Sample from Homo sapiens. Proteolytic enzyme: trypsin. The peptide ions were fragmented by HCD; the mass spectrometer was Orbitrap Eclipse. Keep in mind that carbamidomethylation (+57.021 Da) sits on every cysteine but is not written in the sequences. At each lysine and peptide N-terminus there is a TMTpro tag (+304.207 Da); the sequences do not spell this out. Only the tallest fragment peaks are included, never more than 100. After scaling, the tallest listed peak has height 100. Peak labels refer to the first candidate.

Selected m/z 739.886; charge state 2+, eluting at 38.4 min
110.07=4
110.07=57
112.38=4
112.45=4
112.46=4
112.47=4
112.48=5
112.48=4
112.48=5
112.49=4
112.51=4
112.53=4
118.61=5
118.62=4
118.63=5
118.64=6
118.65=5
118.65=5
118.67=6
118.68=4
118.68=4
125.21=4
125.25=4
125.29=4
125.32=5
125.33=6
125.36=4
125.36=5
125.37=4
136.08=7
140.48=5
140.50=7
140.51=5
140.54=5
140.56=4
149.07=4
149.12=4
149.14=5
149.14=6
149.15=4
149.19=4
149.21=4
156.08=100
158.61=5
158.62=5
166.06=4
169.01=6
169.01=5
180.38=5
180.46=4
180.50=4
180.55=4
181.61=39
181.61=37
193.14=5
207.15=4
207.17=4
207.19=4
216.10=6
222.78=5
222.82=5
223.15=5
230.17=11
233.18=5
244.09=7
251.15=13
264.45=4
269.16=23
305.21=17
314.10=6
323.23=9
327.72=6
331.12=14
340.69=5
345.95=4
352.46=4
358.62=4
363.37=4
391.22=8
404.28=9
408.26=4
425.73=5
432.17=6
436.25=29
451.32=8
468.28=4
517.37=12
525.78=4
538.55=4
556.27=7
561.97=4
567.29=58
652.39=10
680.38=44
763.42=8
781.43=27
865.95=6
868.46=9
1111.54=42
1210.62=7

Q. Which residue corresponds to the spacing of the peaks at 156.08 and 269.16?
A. gap=113.08; residue=leucine or isoleucine (L/I); residue mass=113.08

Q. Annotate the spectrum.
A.
y1	156.08
b2	567.29
imm(H)	110.07
b3	680.38
b7	1111.54
b1	436.25
b4	781.43
y2	269.16
whole tag	305.21
int SQD	331.12
y2-H2O	251.15
a3	652.39
b5	868.46
b4-H2O	763.42
int QD	244.09
b8	1210.62
int SQ	216.10
int TSQD	432.17
a1	408.26

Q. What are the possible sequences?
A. MMITSQDVLH
Confidence in the match: 0.99